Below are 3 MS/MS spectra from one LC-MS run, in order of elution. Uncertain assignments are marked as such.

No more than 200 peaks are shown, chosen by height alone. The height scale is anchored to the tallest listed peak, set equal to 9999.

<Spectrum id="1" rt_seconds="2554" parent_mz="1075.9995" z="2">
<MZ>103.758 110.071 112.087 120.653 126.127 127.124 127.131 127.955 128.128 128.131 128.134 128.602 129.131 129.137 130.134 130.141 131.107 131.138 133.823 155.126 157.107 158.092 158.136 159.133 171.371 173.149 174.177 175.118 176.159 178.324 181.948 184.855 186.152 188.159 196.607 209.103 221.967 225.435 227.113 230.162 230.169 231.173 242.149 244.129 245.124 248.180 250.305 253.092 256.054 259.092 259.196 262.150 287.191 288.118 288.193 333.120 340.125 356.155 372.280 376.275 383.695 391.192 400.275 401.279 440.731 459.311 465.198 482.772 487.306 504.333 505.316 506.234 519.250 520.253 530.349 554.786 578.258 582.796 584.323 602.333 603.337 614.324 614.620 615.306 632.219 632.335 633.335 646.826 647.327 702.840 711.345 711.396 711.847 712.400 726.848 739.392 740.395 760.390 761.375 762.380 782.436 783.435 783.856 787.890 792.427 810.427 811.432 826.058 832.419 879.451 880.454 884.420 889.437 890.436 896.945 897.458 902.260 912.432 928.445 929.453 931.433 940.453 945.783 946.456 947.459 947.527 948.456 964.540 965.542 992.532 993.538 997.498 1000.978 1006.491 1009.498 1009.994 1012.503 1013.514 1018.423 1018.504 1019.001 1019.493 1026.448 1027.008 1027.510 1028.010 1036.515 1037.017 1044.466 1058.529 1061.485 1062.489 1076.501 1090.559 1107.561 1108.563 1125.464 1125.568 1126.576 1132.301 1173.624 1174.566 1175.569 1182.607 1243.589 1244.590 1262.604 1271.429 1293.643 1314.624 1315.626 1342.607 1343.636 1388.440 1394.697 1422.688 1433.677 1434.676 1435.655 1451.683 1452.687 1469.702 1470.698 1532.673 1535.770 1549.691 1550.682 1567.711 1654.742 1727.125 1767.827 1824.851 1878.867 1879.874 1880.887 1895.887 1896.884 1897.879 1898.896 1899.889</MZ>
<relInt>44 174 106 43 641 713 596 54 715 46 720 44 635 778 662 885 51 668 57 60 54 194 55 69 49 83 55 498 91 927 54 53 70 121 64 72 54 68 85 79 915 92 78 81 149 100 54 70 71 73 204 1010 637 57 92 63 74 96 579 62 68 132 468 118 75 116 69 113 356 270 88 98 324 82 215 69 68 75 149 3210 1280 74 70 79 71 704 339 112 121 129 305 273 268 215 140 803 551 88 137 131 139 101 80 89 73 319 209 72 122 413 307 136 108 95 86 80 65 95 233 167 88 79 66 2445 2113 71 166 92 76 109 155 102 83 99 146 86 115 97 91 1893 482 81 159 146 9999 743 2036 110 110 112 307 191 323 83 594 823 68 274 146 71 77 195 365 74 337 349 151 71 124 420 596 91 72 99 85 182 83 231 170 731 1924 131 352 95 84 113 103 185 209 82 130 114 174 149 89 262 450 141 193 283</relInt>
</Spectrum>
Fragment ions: 175.118 y1 +R | 287.191 b1 +(tmt)-G | 400.275 b2 +L | 487.306 b3 +S | 602.333 b4 +D | 739.392 b5 +H | 810.427 b6 +A | 897.458 b7 +S | 1125.568 b9 +LD | 157.107 y1-18 | 158.092 y1-17 | 614.324 y6-98 | 928.445 y9-98 | 1243.589 y12-98 | 1314.624 y13-98 | 1451.683 y14-98 | 783.856 y15-98^2 | 584.323 b4-18 | 879.451 b7-18 | 992.532 b8-18 | 1107.561 b9-18 | 582.796 b10-18^2 | 646.826 b11-18^2 | 711.345 b12-18^2 | 259.196 a1 | 372.280 a2 | 459.311 a3 | 711.396 a5 | 782.436 a6 | 1027.008 p-98^2 | 242.149 internal-LGA | 340.125 internal-SDH | 110.071 imm. H | 112.087 imm. R-17 | 230.169 tag ion | 126.127 reporter | 127.124 reporter | 127.131 reporter | 128.128 reporter | 128.131 reporter | 128.134 reporter | 129.131 reporter | 129.137 reporter | 130.134 reporter | 130.141 reporter | 131.138 reporter | 231.173 tag ion 13C | 288.193 b1 13C | 401.279 b2 13C | 603.337 b4 13C | 647.327 b11-18^2 13C | 711.847 b12-18^2 13C | 712.400 a5 13C | 740.395 b5 13C | 783.435 a6 13C | 811.432 b6 13C | 880.454 b7-18 13C | 929.453 y9-98 13C | 1126.576 b9 13C | 1244.590 y12-98 13C | 1315.626 y13-98 13C
Assignment: (tmt)-GLSDHASLDGQELGAQ(deam)S(ph)R (confidence 0.40); else (tmt)-GLSDHASLDGQ(deam)ELGAQS(ph)R (confidence 0.35); else (tmt)-GLSDHAS(ph)LDGQELGAQSR selected as M+1 (confidence 0.10)

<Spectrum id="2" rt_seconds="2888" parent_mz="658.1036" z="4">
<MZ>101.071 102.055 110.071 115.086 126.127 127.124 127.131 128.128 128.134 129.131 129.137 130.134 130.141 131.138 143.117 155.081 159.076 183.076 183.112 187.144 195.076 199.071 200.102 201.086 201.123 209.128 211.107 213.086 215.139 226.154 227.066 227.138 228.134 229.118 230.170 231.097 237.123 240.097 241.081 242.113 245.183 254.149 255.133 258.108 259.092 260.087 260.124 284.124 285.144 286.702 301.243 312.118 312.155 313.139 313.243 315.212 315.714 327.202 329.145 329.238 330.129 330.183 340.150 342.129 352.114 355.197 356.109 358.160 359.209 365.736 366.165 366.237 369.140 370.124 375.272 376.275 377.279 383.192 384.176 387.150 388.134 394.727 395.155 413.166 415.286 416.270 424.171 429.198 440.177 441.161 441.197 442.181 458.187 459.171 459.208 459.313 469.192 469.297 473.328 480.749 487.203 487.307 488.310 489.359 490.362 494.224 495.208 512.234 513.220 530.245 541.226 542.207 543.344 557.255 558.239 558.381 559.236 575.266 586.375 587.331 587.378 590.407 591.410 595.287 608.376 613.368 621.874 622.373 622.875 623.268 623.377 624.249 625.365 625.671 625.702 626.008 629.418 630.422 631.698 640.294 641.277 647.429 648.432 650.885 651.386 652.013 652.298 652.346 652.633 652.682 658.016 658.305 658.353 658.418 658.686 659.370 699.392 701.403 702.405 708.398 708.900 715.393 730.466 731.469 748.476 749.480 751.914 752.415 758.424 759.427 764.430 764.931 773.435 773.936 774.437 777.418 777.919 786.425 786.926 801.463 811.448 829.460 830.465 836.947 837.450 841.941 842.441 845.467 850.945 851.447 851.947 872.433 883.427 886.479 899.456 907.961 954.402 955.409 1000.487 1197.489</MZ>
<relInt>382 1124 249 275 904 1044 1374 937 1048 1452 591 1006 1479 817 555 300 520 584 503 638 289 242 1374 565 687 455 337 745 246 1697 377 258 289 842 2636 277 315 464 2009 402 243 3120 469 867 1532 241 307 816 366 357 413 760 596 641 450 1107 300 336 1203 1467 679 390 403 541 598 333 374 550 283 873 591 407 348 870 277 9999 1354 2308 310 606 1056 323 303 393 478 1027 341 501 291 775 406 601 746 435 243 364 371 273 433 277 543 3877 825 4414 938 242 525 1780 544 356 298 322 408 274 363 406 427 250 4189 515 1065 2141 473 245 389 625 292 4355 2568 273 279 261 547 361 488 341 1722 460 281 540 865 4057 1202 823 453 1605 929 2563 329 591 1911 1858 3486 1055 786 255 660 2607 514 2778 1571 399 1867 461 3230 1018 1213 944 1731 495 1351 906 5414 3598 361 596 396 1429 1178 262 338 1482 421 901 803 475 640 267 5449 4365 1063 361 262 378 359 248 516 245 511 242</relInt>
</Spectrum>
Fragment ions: 376.275 y1 +K(tmt) | 489.359 y2 +I | 245.183 y2^2 | 590.407 y3 +T | 647.429 y4 +G | 748.476 y5 +T | 329.238 b1 +(tmt)-V | 416.270 b2 +S | 487.307 b3 +A | 586.375 b4 +V | 701.403 b5 +N(deam) | 758.424 b6 +G | 829.460 b7 +A | 886.479 b8 +G | 622.373 b9^2 +K(tmt) | 650.885 b10^2 +G | 708.398 b11^2 +D | 751.914 b12^2 +S | 286.702 y3-18^2 | 629.418 y4-18 | 315.212 y4-18^2 | 730.466 y5-18 | 365.736 y5-18^2 | 469.297 b3-18 | 811.448 b7-18 | 613.368 b9-18^2 | 699.392 b11-18^2 | 301.243 a1 | 459.313 a3 | 558.381 a4 | 801.463 a7 | 159.076 internal-SA | 183.112 internal-VT-18 | 187.144 internal-TI-28 | 201.123 internal-VT | 211.107 internal-EV-18 | 215.139 internal-TI | 229.118 internal-EV | 242.113 internal-TGT-18 | 260.087 internal-GDS | 260.124 internal-TGT | 415.286 internal-GK(tmt) | 543.344 internal-GAGK(tmt) | 587.331 internal-GK(tmt)GD | 102.055 imm. E | 230.170 tag ion | 126.127 reporter | 127.124 reporter | 127.131 reporter | 128.128 reporter | 128.134 reporter | 129.131 reporter | 129.137 reporter | 130.134 reporter | 130.141 reporter | 131.138 reporter | 315.714 y4-18^2 13C | 366.237 y5-18^2 13C | 377.279 y1 13C | 488.310 b3 13C | 490.362 y2 13C | 587.378 b4 13C | 591.410 y3 13C | 622.875 b9^2 13C | 623.377 b9^2 13C2 | 630.422 y4-18 13C | 648.432 y4 13C | 651.386 b10^2 13C | 702.405 b5 13C | 708.900 b11^2 13C | 731.469 y5-18 13C | 749.480 y5 13C | 752.415 b12^2 13C | 759.427 b6 13C | 830.465 b7 13C
Assignment: (tmt)-VSAVN(deam)GAGK(tmt)GDSC(mmts)EVTGTIK(tmt) selected as M+2 (confidence 0.90)
Molecular formula: C102[13C]12H194N25[15N]3O37S2; Species: Mus musculus

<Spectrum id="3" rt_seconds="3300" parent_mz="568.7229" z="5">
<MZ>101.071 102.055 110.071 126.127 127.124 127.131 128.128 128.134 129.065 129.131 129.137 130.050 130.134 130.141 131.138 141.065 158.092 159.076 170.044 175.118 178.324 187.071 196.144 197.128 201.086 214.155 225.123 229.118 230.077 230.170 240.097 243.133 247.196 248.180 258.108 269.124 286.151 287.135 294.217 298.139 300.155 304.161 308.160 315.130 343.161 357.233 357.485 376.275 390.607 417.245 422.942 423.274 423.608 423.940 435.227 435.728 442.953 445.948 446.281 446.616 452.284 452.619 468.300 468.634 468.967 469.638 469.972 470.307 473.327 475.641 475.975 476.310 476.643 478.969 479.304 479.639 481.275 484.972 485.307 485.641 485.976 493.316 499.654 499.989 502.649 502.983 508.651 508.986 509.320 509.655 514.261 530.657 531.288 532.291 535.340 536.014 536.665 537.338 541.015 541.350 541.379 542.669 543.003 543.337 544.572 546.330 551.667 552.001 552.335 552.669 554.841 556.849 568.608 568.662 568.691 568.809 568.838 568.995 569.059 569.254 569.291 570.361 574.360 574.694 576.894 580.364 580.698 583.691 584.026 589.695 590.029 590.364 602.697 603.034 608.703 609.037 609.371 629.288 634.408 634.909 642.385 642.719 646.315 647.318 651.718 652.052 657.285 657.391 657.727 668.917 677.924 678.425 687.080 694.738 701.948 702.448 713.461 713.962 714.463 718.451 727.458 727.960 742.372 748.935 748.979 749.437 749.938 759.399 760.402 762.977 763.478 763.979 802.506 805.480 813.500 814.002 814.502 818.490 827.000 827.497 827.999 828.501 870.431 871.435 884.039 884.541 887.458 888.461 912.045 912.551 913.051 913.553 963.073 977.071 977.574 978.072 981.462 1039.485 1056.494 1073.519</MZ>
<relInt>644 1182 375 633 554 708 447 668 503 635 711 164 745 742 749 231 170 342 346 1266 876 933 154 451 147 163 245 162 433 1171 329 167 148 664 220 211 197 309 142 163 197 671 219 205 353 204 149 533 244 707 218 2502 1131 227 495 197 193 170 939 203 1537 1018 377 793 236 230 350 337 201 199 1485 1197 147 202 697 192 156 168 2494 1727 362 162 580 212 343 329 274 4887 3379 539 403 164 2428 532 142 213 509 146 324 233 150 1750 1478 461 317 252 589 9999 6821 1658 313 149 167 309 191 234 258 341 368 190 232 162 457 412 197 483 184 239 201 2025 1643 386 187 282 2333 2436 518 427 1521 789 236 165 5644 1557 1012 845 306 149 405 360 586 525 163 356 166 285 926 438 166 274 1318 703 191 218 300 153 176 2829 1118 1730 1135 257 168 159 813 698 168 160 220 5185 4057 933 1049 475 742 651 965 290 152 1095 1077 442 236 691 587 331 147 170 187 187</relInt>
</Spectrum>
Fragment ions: 175.118 y1 +R | 304.161 y2 +Q(deam) | 417.245 y3 +L | 531.288 y4 +N | 646.315 y5 +D | 759.399 y6 +I | 887.458 y7 +Q | 1073.519 y9 +GE | 294.217 b1^2 +(tmt)-K(tmt) | 541.379 b3^2 +K(tmt)H | 576.894 b4^2 +A | 634.408 b5^2 +D | 423.274 b5^3 | 677.924 b6^2 +S | 452.284 b6^3 | 727.458 b7^2 +V | 485.307 b7^3 | 762.977 b8^2 +A | 508.986 b8^3 | 827.497 b9^2 +E | 552.001 b9^3 | 884.039 b10^2 +L | 589.695 b10^3 | 912.551 b11^2 +G | 608.703 b11^3 | 977.071 b12^2 +E | 651.718 b12^3 | 158.092 y1-17 | 286.151 y2-18 | 287.135 y2-17 | 514.261 y4-17 | 629.288 y5-17 | 742.372 y6-17 | 870.431 y7-17 | 435.227 y7-18^2 | 1056.494 y9-17 | 668.917 b6-18^2 | 718.451 b7-18^2 | 818.490 b9-18^2 | 159.076 internal-AD-28 | 187.071 internal-AD | 201.086 internal-AE | 225.123 internal-EL-18 | 229.118 internal-ID | 230.077 internal-DN | 240.097 internal-EQ-18 | 243.133 internal-EL | 258.108 internal-EQ | 300.155 internal-VAE | 315.130 internal-GEQ | 343.161 internal-IDN | 101.071 imm. Q | 102.055 imm. E | 110.071 imm. H | 230.170 tag ion | 126.127 reporter | 127.124 reporter | 127.131 reporter | 128.128 reporter | 128.134 reporter | 129.131 reporter | 129.137 reporter | 130.134 reporter | 130.141 reporter | 131.138 reporter | 423.608 b5^3 13C | 423.940 b5^3 13C2 | 435.728 y7-18^2 13C | 452.619 b6^3 13C | 485.641 b7^3 13C | 485.976 b7^3 13C2 | 509.320 b8^3 13C | 509.655 b8^3 13C2 | 532.291 y4 13C | 552.335 b9^3 13C | 552.669 b9^3 13C2 | 590.029 b10^3 13C | 590.364 b10^3 13C2 | 609.037 b11^3 13C | 609.371 b11^3 13C2 | 634.909 b5^2 13C | 647.318 y5 13C | 652.052 b12^3 13C | 678.425 b6^2 13C | 727.960 b7^2 13C | 760.402 y6 13C | 763.478 b8^2 13C | 763.979 b8^2 13C2 | 827.999 b9^2 13C | 828.501 b9^2 13C2 | 871.435 y7-17 13C | 884.541 b10^2 13C | 888.461 y7 13C | 913.051 b11^2 13C | 913.553 b11^2 13C2 | 977.574 b12^2 13C | 978.072 b12^2 13C2
Assignment: (tmt)-K(tmt)K(tmt)HADSVAELGEQIDNLQ(deam)R (confidence 0.99)
Molecular formula: C114[13C]12H210N31[15N]3O39; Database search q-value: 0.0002

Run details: The biological material was derived from Mus musculus. The sample: strain: C57BL/6J; material: quadriceps muscle; extract: TiO2 phosphopeptide enrichment (acetyl-lysine flow-through); sex: female; mixed groups: young, aged, aged + Corylin, pooled reference. Digestion enzyme: trypsin. The spectra were recorded on Orbitrap Fusion Lumos.